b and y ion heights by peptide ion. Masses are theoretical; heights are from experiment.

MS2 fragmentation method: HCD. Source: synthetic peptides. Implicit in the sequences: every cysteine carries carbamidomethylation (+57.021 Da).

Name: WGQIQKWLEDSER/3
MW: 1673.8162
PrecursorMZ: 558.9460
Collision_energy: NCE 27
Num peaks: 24
175.1190 76 y1
244.1080 96 b2
304.1616 29 y2
372.1666 162 b3
374.6772 49 y6++
391.1936 173 y3
464.2454 60 b7++
467.7169 46 y7++
485.2507 49 b4
506.2205 318 y4
520.7874 28 b8++
531.7643 145 y8++
595.7936 144 y9++
613.3093 51 b5
635.2631 837 y5
652.3357 342 y10++
716.3650 239 y11++
741.4042 68 b6
744.8757 999 y12++
748.3472 471 y6
927.4835 52 b7
934.4265 289 y7
1062.5215 62 y8
1190.5801 17 y9

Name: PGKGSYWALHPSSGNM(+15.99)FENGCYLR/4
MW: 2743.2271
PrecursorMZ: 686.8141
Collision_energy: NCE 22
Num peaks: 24
175.1190 120 y1
288.2030 59 y2
391.6843 57 y6++
451.2664 88 y3
513.9161 138 b15+++
529.7398 49 y8++
549.2800 107 b10++
562.9280 890 b16+++
611.2970 138 y4
611.9507 73 b17+++
641.3224 39 b12++
654.9650 206 b18+++
668.3185 525 y5
711.9864 76 b20+++
713.3491 95 b14++
765.3300 104 b21+++
770.3706 724 b15++
782.3614 844 y6
843.8883 999 b16++
911.4040 370 y7
917.4225 171 b17++
981.9438 99 b18++
1058.4724 143 y8
1097.5527 86 b10

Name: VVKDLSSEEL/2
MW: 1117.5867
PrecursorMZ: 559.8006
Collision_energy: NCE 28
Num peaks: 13
132.1019 997 y1
199.1441 408 b2
261.1445 255 y2
429.7320 83 b8++
442.2660 282 b4
494.2533 73 b9++
555.3501 312 b5
564.2512 55 y5
729.4141 172 b7
858.4567 554 b8
920.4571 999 y8
987.4993 325 b9
1019.5255 272 y9

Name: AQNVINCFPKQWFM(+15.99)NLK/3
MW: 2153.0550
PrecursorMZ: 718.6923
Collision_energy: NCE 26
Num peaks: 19
147.1128 14 y1
200.1030 406 b2
314.1459 158 b3
374.2398 12 y3
413.2143 104 b4
521.2752 14 y4
555.7919 10 y8++
604.3182 64 y9++
668.3436 30 y5
677.8525 11 y10++
757.8678 66 y11++
814.8892 284 y12++
854.4229 37 y6
871.4313 695 y13++
920.9655 239 y14++
947.4404 10 b8
977.9869 999 y15++
982.4815 30 y7
1207.6293 74 y9

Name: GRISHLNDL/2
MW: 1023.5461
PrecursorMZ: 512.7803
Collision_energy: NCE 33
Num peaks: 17
132.1019 69 y1
214.1299 47 b2
247.1288 88 y2
276.1561 372 b5++
327.2139 23 b3
332.6981 255 b6++
361.1718 53 y3
389.7196 495 b7++
414.2459 106 b4
447.2330 753 b8++
474.2558 18 y4
551.3049 999 b5
611.3148 21 y5
664.3889 254 b6
698.3468 11 y6
778.4318 57 b7
893.4588 48 b8

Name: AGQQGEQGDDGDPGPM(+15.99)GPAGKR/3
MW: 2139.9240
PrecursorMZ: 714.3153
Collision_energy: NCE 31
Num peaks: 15
129.0659 63 b2
175.1190 61 y1
257.1244 168 b3
415.2211 146 y8++
492.2582 999 y10++
578.2824 75 y12++
585.3467 130 y6
635.7959 67 y13++
721.8201 154 y15++
785.8494 123 y16++
829.4349 70 y8
878.8814 333 y18++
942.9107 206 y19++
983.5091 367 y10
1158.4294 123 b12

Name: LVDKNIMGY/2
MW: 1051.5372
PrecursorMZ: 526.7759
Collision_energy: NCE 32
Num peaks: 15
182.0812 986 y1
213.1598 330 b2
239.1026 999 y2
370.1431 148 y3
456.2816 94 b4
470.2339 27 y8++
483.2272 21 y4
570.3246 432 b5
597.2701 31 y5
683.4086 533 b6
725.3651 107 y6
814.4492 156 b7
840.3920 685 y7
871.4706 99 b8
939.4604 181 y8

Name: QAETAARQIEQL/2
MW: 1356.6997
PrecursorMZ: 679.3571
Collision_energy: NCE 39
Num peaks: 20
132.1019 588 y1
200.1030 742 b2
260.1605 238 y2
329.1456 443 b3
364.6879 32 b7++
389.2031 54 y3
430.1932 35 b4
501.2303 31 b5
549.7805 40 b10++
613.8098 76 b11++
728.3686 360 b7
786.4468 278 y6
856.4272 264 b8
857.4839 635 y7
928.5211 749 y8
969.5112 110 b9
1029.5687 965 y9
1098.5538 352 b10
1158.6113 999 y10
1229.6484 385 y11

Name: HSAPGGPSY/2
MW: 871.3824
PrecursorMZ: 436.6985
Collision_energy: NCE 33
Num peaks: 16
182.0812 332 y1
225.0982 223 b2
225.6084 17 b5++
254.1192 47 b6++
269.1132 60 y2
296.1353 248 b3
302.6455 10 b7++
346.1616 13 b8++
366.1660 78 y3
393.1881 10 b4
423.1874 13 y4
450.2096 124 b5
507.2310 999 b6
577.2617 26 y6
604.2838 9 b7
691.3158 98 b8

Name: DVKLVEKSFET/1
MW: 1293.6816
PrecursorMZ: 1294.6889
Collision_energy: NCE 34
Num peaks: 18
215.1026 45 b2
249.1081 13 y2
343.1976 285 b3
396.1765 13 y3
456.2816 999 b4
483.2086 9 y4
555.3501 519 b5
611.3035 397 y5
684.3926 298 b6
740.3461 240 y6
812.4876 238 b7
839.4146 119 y7
899.5197 226 b8
952.4986 55 y8
1046.5880 109 b9
1080.5935 51 y9
1175.6306 182 b10
1179.6620 36 y10

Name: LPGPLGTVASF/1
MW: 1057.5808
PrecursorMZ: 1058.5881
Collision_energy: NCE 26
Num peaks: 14
166.0863 30 y1
211.1441 36 b2
268.1656 29 b3
365.2183 210 b4
478.3024 353 b5
535.3239 189 b6
581.2930 35 y6
636.3715 281 b7
735.4399 937 b8
791.4298 314 y8
806.4771 812 b9
848.4512 999 y9
893.5091 371 b10
945.5040 810 y10

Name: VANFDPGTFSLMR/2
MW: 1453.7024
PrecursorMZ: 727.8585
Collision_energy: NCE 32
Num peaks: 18
171.1128 80 b2
175.1190 33 y1
285.1557 137 b3
306.1594 13 y2
419.2435 8 y3
432.2242 20 b4
454.7366 59 y8++
506.2755 35 y4
512.2501 13 y9++
547.2511 35 b5
653.3439 35 y5
754.3916 24 y6
811.4131 53 y7
908.4658 999 y8
1023.4928 165 y9
1170.5612 67 y10
1284.6041 37 y11
1355.6412 9 y12

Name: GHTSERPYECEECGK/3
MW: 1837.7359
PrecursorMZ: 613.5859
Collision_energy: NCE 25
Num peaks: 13
147.1128 23 y1
195.0876 439 b2
204.1343 47 y2
296.1353 105 b3
364.1649 59 y3
493.2075 20 y4
609.2538 26 b10++
622.2501 17 y5
728.7952 48 y11++
772.3112 292 y12++
818.3118 23 b13++
822.8351 999 y13++
846.8225 39 b14++

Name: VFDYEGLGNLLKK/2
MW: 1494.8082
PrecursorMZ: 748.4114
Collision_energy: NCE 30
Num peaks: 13
147.1128 451 y1
247.1441 475 b2
275.2078 300 y2
362.1711 769 b3
567.8295 270 y10++
625.3430 221 y11++
672.4403 450 y6
698.8772 629 y12++
785.5244 90 y7
842.5458 999 y8
971.5884 636 y9
1134.6517 388 y10
1249.6787 873 y11